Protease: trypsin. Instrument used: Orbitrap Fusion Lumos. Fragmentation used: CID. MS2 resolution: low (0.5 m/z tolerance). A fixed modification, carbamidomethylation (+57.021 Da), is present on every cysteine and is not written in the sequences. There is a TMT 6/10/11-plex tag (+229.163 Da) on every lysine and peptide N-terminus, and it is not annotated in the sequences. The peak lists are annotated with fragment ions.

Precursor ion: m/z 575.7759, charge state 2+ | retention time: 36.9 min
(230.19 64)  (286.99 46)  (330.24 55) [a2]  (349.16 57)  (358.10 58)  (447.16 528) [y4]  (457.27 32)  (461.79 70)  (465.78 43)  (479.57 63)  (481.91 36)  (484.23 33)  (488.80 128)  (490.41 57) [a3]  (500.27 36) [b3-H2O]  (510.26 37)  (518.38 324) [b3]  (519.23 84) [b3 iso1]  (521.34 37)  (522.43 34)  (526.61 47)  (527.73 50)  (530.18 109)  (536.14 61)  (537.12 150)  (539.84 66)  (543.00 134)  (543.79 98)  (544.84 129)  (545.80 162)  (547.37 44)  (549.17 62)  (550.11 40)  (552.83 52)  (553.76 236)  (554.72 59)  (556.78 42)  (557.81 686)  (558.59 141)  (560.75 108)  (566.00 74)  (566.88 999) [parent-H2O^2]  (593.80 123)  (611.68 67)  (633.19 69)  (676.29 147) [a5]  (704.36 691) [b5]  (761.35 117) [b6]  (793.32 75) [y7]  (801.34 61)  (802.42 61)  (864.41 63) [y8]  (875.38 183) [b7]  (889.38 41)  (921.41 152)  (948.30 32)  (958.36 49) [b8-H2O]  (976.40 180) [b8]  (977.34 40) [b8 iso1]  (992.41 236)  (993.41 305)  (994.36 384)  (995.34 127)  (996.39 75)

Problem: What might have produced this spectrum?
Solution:
1) GACGEGNTR [99%]

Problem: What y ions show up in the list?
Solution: y4, y7 and y8.

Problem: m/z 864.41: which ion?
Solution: That peak, m/z 864.41, is y8: the last 8 residues (ACGEGNTR), charge 1+.

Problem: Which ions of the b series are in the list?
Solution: b3, b5, b6, b7 and b8.